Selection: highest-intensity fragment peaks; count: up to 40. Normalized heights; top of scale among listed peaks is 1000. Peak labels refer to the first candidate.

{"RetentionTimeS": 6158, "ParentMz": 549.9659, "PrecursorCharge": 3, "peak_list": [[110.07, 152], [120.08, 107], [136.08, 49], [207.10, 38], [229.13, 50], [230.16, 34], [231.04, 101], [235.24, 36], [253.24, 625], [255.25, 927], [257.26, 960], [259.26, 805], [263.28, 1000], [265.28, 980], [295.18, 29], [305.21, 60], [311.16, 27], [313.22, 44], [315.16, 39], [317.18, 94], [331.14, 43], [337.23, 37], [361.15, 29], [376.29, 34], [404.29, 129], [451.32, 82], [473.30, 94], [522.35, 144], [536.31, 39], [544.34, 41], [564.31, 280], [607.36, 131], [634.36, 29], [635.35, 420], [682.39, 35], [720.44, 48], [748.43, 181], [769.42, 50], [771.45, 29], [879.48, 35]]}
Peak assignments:
m/z 305.21: tag ion
m/z 376.29: a(1)
m/z 404.29: b(1)
m/z 451.32: y(1)
m/z 522.35: y(2)
m/z 536.31: a(2)
m/z 564.31: b(2)
m/z 607.36: a(3)
m/z 635.35: b(3)
m/z 682.39: y(3)
m/z 720.44: a(4)
m/z 748.43: b(4)
m/z 769.42: y(4)
m/z 879.48: b(5)
Candidate: [TMTpro]-VC[Carbamidomethyl]ALMSC[Carbamidomethyl]AK[TMTpro] 99%
PTMs: a TMTpro tag on the N-terminus, carbamidomethylation on C2, carbamidomethylation on C7 and a TMTpro tag on K9
Theoretical neutral mass: 1646.8803 Da
Protein's organism: Cricetulus griseus
Precursor neutral mass: 1646.876 Da

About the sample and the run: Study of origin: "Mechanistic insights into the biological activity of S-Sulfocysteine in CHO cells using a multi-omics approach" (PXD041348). Origin (species): Cricetulus griseus. The sample: run type: fraction series; strain: CHO-K1 GS; material: cells; extract: tryptic peptides, high pH reversed-phase fraction; fraction: fraction 4. Proteins were digested with trypsin. Recorded on timsTOF Pro.